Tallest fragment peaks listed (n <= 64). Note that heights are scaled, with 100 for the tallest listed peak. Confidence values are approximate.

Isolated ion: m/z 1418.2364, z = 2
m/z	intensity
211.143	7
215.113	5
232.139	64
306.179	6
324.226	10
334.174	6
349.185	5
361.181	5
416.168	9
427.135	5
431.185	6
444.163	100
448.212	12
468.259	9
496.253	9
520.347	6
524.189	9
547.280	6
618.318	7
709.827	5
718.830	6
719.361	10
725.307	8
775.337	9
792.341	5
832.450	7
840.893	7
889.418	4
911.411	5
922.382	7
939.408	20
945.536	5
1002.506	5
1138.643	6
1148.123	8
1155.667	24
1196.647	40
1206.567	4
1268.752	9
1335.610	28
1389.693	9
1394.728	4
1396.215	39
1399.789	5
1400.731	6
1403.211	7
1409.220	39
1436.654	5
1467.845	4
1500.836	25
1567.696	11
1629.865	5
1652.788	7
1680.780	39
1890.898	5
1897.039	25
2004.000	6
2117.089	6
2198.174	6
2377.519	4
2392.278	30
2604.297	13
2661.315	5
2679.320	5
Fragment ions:
211.143 int. LP
215.113 y2-NH3
232.139 y2
324.226 int. LPL
349.185 int. PPPG
361.181 y3
416.168 a4
427.135 b4-NH3
431.185 y4-NH3
444.163 b4
448.212 y4
496.253 int. PPPGF
524.189 b5-NH3
547.280 y5
618.318 y6
709.827 b14-H2O++
718.830 b14++
719.361 y7
792.341 b8
832.450 y8
840.893 b16++
889.418 b17++
911.411 a9
922.382 b9-NH3
939.408 b9
945.536 y9
1002.506 b19++
1138.643 y11-NH3
1148.123 y22++
1155.667 y11
1196.647 y23++
1206.567 b12
1268.752 y12
1335.610 b13
1399.789 y13
1409.220 prec-H2O++
1436.654 b14
1500.836 y14
1567.696 b15
1629.865 y15
1652.788 a16
1680.780 b16
1890.898 b18
1897.039 y18
2004.000 b19
2117.089 b20
2198.174 y21
2392.278 y23
2604.297 b25
2661.315 b26
Peptide call: C[Pyro-carbamidomethyl]GSRPPPGFPGLETMLPLLLTAVSEGR - 70%

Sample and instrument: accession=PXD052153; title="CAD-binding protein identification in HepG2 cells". The sample was obtained from Homo sapiens. Sample details: strain: HepG2; material: cell lysate; genotype: stable expression of FLAG-tagged CAD; treatment: pull-down with bait FLAG-CAD; extract: anti-FLAG M2 affinity purification, on-bead tryptic digest. Digested with trypsin. Instrument: Q Exactive (fragmentation by HCD).